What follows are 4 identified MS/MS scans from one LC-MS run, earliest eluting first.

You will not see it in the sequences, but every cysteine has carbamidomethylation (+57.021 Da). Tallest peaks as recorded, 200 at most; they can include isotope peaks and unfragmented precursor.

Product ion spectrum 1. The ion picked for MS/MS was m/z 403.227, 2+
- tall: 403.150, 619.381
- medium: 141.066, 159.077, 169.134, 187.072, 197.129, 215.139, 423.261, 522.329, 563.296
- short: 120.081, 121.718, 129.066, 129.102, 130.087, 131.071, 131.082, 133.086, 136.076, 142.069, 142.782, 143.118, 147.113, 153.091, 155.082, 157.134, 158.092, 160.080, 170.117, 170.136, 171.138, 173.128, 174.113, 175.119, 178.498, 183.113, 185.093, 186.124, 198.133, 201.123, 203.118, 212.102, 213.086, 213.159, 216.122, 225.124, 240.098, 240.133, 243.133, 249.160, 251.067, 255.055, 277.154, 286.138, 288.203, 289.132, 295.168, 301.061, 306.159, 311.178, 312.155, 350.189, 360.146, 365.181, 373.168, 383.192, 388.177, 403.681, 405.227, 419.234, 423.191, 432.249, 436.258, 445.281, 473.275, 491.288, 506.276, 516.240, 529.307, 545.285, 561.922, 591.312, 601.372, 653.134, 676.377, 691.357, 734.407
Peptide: ADPVLYK
Confidence in the match: confident, 98%
Monoisotopic mass: 804.4382 Da
Share of listed intensity explained: 29%
Source protein: Exostosin-2 (EXT2, Q93063)
Peak annotations:
- y1-H2O, 129.102
- y1-NH3, 130.087
- Y immonium, 136.076
- y1, 147.113
- a2, 159.077
- a2 isotope, 160.080
- b2, 187.072
- internal-DPV, 312.155
- b4-H2O, 365.181
- b4, 383.192
- y3, 423.261
- internal-PVLY, 473.275
- y4, 522.329
- y5, 619.381
- y6, 734.407
Likely interfering peptide: ELGTVMR (2+), giving y1 175.119, b2 243.133, y2 306.159, y3 405.227, y4 506.276, y5 563.296, y6 676.377

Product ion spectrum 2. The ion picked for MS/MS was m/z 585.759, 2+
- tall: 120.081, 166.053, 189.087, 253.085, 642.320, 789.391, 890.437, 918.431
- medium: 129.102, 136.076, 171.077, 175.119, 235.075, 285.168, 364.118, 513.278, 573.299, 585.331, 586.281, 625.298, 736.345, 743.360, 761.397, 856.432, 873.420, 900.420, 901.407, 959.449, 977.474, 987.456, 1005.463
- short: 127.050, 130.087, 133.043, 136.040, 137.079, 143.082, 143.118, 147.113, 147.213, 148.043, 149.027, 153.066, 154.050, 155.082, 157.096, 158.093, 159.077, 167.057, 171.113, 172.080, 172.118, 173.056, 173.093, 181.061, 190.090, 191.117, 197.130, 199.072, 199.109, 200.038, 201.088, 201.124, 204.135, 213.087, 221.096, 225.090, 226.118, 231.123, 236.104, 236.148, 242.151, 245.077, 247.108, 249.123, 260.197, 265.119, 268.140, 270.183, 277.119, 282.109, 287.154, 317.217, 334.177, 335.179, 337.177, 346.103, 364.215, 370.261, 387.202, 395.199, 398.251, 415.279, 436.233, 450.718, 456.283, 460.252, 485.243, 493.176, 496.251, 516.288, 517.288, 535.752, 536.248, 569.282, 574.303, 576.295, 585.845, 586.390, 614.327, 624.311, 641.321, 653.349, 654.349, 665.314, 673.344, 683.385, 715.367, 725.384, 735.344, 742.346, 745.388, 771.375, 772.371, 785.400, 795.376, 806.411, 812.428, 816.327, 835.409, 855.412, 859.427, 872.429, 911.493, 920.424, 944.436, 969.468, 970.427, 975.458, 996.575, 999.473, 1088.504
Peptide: QRIDEFESM[+15.9949]
Confidence in the match: confident, 99%
Monoisotopic mass: 1169.5023 Da
Share of listed intensity explained: 61%
Peak annotations:
- F immonium, 120.081
- y1-H2O, 148.043
- y1, 166.053
- y1 isotope, 167.057
- y2-CH4SO, 189.087
- y2-CH4SO isotope, 190.090
- y2-H2O, 235.075
- internal-DE, 245.077
- internal-EF-CO, 249.123
- y2, 253.085
- b2-NH3, 268.140
- internal-EF, 277.119
- b2, 285.168
- y3-H2O, 364.118
- b6++, 395.199
- b3, 398.251
- b7-H2O++, 450.718
- b4-NH3, 496.251
- b4, 513.278
- a5, 614.327
- b5-H2O, 624.311
- b5-NH3, 625.298
- b5, 642.320
- a6, 761.397
- b6-H2O, 771.375
- b6, 789.391
- a7, 890.437
- b7-H2O, 900.420
- b7-NH3, 901.407
- b7, 918.431
- a8, 977.474
- b8-H2O, 987.456
- b8, 1005.463

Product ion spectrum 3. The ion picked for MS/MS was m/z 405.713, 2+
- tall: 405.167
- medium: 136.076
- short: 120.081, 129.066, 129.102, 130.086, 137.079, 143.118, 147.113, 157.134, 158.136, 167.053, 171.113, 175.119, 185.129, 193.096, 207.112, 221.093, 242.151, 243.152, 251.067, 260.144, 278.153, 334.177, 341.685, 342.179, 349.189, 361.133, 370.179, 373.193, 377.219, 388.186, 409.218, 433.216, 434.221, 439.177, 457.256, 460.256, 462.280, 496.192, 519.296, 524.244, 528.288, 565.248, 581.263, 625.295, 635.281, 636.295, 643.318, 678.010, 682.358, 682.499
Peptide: GAYGLAMK
Confidence in the match: confident, 99%
Monoisotopic mass: 809.4106 Da
Share of listed intensity explained: 27%
Peak annotations:
- b2, 129.066
- y1-H2O, 129.102
- y1-NH3, 130.086
- Y immonium, 136.076
- Y immonium isotope, 137.079
- internal-GL-CO, 143.118
- y1, 147.113
- internal-LA-CO, 157.134
- internal-LA-CO isotope, 158.136
- internal-GL, 171.113
- internal-LA, 185.129
- internal-YG-CO, 193.096
- internal-YG, 221.093
- internal-GLA, 242.151
- internal-GLA isotope, 243.152
- y2-H2O, 260.144
- y2, 278.153
- internal-YGL, 334.177
- y6++, 341.685
- y3, 349.189
- internal-GLAM, 373.193
- y4, 462.280
- y5, 519.296
- y6, 682.358

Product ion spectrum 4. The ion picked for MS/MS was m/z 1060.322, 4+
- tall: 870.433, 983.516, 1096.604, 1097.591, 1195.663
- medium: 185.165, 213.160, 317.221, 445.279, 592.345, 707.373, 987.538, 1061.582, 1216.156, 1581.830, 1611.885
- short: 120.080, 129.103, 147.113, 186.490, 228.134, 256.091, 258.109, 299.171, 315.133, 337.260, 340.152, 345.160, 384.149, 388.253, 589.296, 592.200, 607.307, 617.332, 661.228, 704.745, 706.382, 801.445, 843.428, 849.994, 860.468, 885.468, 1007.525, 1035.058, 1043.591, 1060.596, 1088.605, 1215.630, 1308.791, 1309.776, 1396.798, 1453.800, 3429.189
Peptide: LVSYSGVLFFLKQQSQFLCLAVQEGSLVLLYDFGAGLK
Confidence in the match: fairly confident, 90%
Monoisotopic mass: 4237.2537 Da
Share of listed intensity explained: 72%
Source protein: Laminin subunit alpha-5 (LAMA5, O15230)
Peak annotations:
- F immonium, 120.080
- y1-H2O, 129.103
- y1, 147.113
- a2, 185.165
- b2, 213.160
- internal-VQ, 228.134
- internal-QE, 258.109
- internal-AVQ, 299.171
- y3, 317.221
- internal-CLA, 345.160
- y4, 388.253
- y5, 445.279
- b6-H2O, 589.296
- y6, 592.345
- b6, 607.307
- b7, 706.382
- y7, 707.373
- b8-H2O, 801.445
- y8, 870.433
- y9, 983.516
- b18-NH3++, 1035.058
- b18++, 1043.591
- y10, 1096.604
- y11, 1195.663
- b21++, 1215.630
- y15, 1581.830

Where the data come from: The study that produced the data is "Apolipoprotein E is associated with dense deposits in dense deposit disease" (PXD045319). organism=Homo sapiens. The study compares the glomerular proteome of two forms of C3 glomerulopathy, dense deposit disease and C3 glomerulonephritis, to explain why deposits appear dense only in dense deposit disease. Glomeruli were laser-microdissected from kidney biopsies of patient cases and controls and analysed by label-free LC-MS/MS. Sample conditions: material: laser-microdissected glomeruli (FFPE kidney biopsy). Digestion protease: trypsin.